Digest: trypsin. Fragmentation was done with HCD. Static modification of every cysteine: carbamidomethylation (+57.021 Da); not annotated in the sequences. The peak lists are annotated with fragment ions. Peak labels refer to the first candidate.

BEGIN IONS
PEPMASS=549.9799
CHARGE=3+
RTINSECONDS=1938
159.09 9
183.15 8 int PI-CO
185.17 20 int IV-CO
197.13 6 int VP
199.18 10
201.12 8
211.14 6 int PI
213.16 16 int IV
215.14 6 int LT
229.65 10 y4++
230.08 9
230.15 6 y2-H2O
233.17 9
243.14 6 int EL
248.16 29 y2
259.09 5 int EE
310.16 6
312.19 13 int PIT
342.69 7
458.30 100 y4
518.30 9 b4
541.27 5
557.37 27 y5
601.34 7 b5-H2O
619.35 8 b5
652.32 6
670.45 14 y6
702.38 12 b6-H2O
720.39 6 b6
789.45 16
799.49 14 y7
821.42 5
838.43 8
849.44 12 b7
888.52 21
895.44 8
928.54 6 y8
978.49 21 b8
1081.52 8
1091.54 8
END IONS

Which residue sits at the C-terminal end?
K, lysine.

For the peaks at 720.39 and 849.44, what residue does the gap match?
The gap is 129.05, which matches glutamate (E), residue mass 129.04.

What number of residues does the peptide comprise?
14 amino acid residues.

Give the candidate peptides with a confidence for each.
1) KFELTTEEIVPITK, probability 99%

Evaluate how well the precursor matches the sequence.
Expected m/z 549.9783; deviation +2.9 ppm.

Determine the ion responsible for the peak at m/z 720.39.
What appears at m/z 720.39 is b6, namely the first 6 residues (KFELTT), charge 1+.

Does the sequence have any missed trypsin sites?
missed=1; after K1.

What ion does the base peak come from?
At m/z 458.30: y4, corresponding to the last 4 residues (PITK), charge 1+.